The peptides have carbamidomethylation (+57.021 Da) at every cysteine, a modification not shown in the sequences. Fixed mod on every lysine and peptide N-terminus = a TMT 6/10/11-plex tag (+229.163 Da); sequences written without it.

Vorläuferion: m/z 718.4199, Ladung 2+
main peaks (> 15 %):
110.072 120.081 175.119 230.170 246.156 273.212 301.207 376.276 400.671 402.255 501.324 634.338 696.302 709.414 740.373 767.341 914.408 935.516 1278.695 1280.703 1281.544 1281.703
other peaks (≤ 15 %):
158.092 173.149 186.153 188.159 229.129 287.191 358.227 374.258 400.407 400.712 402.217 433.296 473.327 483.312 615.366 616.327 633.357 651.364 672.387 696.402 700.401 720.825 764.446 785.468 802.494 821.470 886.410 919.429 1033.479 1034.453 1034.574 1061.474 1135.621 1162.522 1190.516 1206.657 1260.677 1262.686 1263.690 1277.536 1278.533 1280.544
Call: ATVNGLW[Dioxidation]GK, probability 90%
Mods: dioxidation on W7
Formula: C59[13C]8H108N14[15N]2O18
Share of listed intensity explained: 46%
Neutral mass: 1434.825 Da
Peak identities:
230.170 whole tag
273.212 a1
301.207 b1
374.258 a2
376.276 y1
402.255 b2
433.296 y2
473.327 a3
483.312 b3-H2O
501.324 b3
615.366 b4
633.357 y3-H2O
634.338 y3-NH3
651.364 y3
672.387 b5
709.414 p-H2O++
764.446 y4
785.468 b6
821.470 y5
935.516 y6
1034.574 y7
1135.621 y8

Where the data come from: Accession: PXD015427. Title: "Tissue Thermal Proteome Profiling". Organism: Rattus norvegicus. Protease used: trypsin. MS/MS on Q Exactive, fragmentation by HCD.